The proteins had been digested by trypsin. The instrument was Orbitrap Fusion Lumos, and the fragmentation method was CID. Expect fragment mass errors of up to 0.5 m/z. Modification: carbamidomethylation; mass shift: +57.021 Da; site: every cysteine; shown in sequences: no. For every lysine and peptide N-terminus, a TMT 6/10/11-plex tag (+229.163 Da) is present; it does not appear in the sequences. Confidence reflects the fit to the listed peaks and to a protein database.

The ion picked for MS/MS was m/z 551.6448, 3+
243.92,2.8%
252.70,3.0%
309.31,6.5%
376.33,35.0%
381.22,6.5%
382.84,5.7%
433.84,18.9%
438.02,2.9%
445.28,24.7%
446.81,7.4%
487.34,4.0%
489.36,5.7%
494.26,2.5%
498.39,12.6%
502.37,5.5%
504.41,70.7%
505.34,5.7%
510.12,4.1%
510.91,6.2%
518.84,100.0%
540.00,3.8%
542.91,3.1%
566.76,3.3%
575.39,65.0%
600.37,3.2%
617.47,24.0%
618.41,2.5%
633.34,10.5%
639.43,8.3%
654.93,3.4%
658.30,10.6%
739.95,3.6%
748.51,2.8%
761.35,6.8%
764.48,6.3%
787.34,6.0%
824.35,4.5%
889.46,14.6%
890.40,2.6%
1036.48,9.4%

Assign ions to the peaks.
[(376.33, "y1"), (504.41, "y2"), (252.70, "y2++"), (617.47, "y3"), (309.31, "y3++"), (764.48, "y4"), (382.84, "y4++"), (446.81, "y5++"), (510.91, "y6++"), (502.37, "b3"), (633.34, "b4"), (761.35, "b5"), (381.22, "b5++"), (889.46, "b6"), (445.28, "b6++"), (1036.48, "b7"), (518.84, "b7++"), (575.39, "b8++"), (639.43, "b9++"), (487.34, "y2-NH3"), (600.37, "y3-NH3"), (505.34, "y2 isotope"), (618.41, "y3 isotope"), (890.40, "b6 isotope")]

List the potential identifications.
GNTMQQFLQK (confident, 99%)

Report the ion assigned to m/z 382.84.
For m/z 382.84, the assignment is y4++: the last 4 residues (FLQK), charge 2+.